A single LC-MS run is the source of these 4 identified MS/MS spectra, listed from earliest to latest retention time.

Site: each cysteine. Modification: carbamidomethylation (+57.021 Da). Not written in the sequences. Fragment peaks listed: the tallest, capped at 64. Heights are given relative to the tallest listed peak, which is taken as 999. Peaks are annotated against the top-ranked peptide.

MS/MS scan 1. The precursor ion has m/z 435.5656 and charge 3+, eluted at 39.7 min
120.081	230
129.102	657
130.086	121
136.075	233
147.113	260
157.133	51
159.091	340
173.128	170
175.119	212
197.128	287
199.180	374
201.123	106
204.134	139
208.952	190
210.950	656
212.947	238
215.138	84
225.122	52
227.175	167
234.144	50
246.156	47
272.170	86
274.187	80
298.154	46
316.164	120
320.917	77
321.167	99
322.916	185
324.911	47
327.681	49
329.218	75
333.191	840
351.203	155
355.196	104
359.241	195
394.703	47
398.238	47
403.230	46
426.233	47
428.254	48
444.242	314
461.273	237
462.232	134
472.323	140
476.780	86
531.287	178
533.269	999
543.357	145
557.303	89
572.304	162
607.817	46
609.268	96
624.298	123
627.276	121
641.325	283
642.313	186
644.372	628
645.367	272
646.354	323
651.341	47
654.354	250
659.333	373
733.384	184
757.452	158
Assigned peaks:
  129.102 y1-H2O
  130.086 y1-NH3
  147.113 y1
  159.091 imm W
  316.164 y2-NH3
  321.167 b6-H2O^2
  329.218 b3
  333.191 y2
  426.233 b4-H2O
  444.242 b4
  462.232 y3
  533.269 y4
  572.304 b5
  641.325 b6-H2O
  642.313 b6-NH3
  646.354 y5
  659.333 b6
  733.384 y6
Potential peptides:
1. KSLN(+0.98)QSLAEWK | 95%
2. KSLNQ(+0.98)SLAEWK | 5%
Same sequence; the site is what is uncertain.
Theoretical neutral mass: 1303.6772 Da
Error: -1.7 ppm
Share of listed intensity explained: 44%

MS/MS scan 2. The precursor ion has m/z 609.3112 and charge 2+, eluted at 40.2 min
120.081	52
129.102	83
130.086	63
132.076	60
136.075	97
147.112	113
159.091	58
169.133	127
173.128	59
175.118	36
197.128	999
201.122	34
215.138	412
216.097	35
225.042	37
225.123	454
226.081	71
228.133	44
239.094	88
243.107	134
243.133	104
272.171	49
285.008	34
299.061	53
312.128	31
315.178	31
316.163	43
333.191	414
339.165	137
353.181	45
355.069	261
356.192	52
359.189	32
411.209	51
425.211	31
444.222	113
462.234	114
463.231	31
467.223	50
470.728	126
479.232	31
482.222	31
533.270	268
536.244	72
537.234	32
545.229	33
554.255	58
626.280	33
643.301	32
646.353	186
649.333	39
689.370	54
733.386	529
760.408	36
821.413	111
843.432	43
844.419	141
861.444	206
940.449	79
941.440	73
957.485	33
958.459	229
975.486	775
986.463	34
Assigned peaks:
  129.102 y1-H2O
  130.086 y1-NH3
  147.112 y1
  159.091 imm W
  173.128 internal-SL-CO
  201.122 internal-SL
  215.138 a2
  216.097 internal-QS
  225.123 b2-H2O
  228.133 internal-LN
  243.107 internal-NQ
  243.133 b2
  315.178 y2-H2O
  316.163 y2-NH3
  333.191 y2
  339.165 b3-H2O
  356.192 internal-LNQ
  444.222 y3-H2O
  462.234 y3
  467.223 b4-H2O
  533.270 y4
  554.255 b5-H2O
  646.353 y5
  733.386 y6
  843.432 y7-H2O
  844.419 y7-NH3
  861.444 y7
  957.485 y8-H2O
  958.459 y8-NH3
  975.486 y8
Potential peptides:
1. (+42.01)-SLNQSLAEWK | 99%
Theoretical neutral mass: 1216.6088 Da
Error: -0.8 ppm
Share of listed intensity explained: 63%

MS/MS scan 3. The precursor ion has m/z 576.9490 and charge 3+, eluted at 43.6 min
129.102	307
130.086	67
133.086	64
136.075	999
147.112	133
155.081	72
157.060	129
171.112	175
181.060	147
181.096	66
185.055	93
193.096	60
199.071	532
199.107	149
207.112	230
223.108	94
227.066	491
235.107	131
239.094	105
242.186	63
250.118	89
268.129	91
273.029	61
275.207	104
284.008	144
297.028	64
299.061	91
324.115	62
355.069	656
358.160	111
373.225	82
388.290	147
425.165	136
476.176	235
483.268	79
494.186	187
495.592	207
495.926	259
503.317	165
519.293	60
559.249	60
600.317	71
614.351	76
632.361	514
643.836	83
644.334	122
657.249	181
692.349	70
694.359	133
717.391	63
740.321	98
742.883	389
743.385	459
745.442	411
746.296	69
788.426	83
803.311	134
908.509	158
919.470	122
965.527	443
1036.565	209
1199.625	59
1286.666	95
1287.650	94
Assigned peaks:
  129.102 y1-H2O
  130.086 y1-NH3
  136.075 imm Y
  147.112 y1
  171.112 internal-PT-CO
  181.096 internal-PT-H2O
  199.107 internal-PT
  207.112 internal-YA-CO
  227.066 b2-H2O
  235.107 internal-YA
  242.186 internal-LK
  275.207 y2
  324.115 b3-H2O
  358.160 internal-IED
  373.225 y6^2
  388.290 y3
  425.165 b4-H2O
  483.268 y8^2
  495.592 y13^3
  495.926 y13^3 13C
  503.317 y4
  600.317 y10^2
  614.351 y5-H2O
  632.361 y5
  643.836 y11^2
  644.334 y11^2 13C
  694.359 y12^2
  742.883 y13^2
  743.385 y13^2 13C
  745.442 y6
  746.296 b7-H2O
  803.311 b8-H2O
  908.509 y7
  965.527 y8
  1036.565 y9
  1199.625 y10
  1286.666 y11
Potential peptides:
1. (+42.01)-SDPTSYAGYIEDLKK | 99%
Theoretical neutral mass: 1727.8254 Da
Error: -0.1 ppm
Share of listed intensity explained: 67%

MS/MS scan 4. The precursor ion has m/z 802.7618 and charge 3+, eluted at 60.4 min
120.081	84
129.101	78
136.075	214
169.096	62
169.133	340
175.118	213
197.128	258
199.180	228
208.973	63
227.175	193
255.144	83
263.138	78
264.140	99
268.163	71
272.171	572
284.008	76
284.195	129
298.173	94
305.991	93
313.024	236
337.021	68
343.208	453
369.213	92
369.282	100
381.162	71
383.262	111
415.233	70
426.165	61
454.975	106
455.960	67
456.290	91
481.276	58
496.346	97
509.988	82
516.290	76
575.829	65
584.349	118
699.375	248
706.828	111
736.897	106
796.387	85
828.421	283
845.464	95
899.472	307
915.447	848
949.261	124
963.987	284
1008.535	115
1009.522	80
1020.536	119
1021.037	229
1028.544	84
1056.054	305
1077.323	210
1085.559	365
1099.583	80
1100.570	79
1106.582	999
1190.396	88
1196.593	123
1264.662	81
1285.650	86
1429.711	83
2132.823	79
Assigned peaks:
  136.075 imm Y
  169.096 internal-AP
  175.118 y1
  199.180 a2
  227.175 b2
  255.144 y2-NH3
  272.171 y2
  284.195 b3
  343.208 y3
  383.262 internal-LGLV
  456.290 y4
  496.346 b5
  584.349 y5
  699.375 y6
  828.421 y7
  845.464 b8
  915.447 y8
  1008.535 b9
  1028.544 y9
  1085.559 y10
  1196.593 y11-NH3
Potential peptides:
1. ILGLVADYYIAQGLSEDQLAPR as its M+1 isotope | 90%
Theoretical neutral mass: 2404.2638 Da
Share of listed intensity explained: 44%

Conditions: Organism of origin: Homo sapiens. The proteins had been digested by trypsin. Fragmentation was carried out by HCD.